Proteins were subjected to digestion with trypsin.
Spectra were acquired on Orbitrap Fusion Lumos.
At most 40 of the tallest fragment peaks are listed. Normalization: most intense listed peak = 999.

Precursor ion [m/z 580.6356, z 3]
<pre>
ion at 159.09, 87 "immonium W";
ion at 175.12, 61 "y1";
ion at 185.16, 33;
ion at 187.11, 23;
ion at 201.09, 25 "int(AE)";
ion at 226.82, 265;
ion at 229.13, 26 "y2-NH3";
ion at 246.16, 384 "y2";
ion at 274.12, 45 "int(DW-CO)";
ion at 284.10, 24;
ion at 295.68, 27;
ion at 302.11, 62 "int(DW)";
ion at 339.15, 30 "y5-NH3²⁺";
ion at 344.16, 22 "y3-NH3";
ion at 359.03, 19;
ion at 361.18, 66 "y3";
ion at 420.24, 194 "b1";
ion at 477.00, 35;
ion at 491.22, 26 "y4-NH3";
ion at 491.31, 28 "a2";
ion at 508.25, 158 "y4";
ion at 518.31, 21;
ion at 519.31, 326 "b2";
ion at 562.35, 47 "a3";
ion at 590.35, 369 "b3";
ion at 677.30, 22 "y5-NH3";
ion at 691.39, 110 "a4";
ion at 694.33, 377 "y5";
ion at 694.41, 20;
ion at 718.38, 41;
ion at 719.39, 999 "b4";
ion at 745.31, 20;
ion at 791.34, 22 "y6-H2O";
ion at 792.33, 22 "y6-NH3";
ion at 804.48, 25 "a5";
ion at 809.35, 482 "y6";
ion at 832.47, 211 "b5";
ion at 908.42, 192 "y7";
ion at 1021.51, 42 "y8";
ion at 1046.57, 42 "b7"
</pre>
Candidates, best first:
#1 [+304.2071]-DVAELVDWFDAR (almost certain)
Molecular formula: C73[13C]7H119N17[15N]2O24; Precursor mass error: -0.1 ppm; Explained intensity: 89%; Bonds covered: 11 of 11; Precursor neutral mass: 1738.885 Da; Residues the ladder does not order: none